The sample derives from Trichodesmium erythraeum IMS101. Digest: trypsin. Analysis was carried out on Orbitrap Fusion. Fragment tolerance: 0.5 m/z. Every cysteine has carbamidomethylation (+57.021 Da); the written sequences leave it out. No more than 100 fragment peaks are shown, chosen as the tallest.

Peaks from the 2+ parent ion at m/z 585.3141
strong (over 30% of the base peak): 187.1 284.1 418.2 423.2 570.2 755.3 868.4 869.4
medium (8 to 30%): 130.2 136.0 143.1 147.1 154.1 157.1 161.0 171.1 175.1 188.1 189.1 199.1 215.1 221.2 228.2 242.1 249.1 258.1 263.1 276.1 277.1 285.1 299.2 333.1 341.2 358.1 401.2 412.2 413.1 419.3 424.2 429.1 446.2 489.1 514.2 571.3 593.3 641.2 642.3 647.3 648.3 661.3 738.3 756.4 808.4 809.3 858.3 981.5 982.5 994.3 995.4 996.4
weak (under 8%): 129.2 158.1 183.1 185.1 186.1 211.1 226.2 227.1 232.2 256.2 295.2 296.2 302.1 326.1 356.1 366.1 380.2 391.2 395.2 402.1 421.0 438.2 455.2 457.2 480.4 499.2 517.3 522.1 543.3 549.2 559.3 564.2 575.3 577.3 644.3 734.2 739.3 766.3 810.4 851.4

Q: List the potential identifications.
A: STILNAFFEK - secure

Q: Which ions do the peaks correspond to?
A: y1 at 147.1; a2 at 161.0; b2-H2O at 171.1; b2 at 189.1; y2-H2O at 258.1; y2 at 276.1; b3-H2O at 284.1; b3 at 302.1; y3 at 423.2; y3 isotope at 424.2; y4 at 570.2; y4 isotope at 571.3; y5 at 641.2; y5 isotope at 642.3; y6 at 755.3; y6 isotope at 756.4; y7-NH3 at 851.4; y7 at 868.4; y7 isotope at 869.4; y8 at 981.5; y8 isotope at 982.5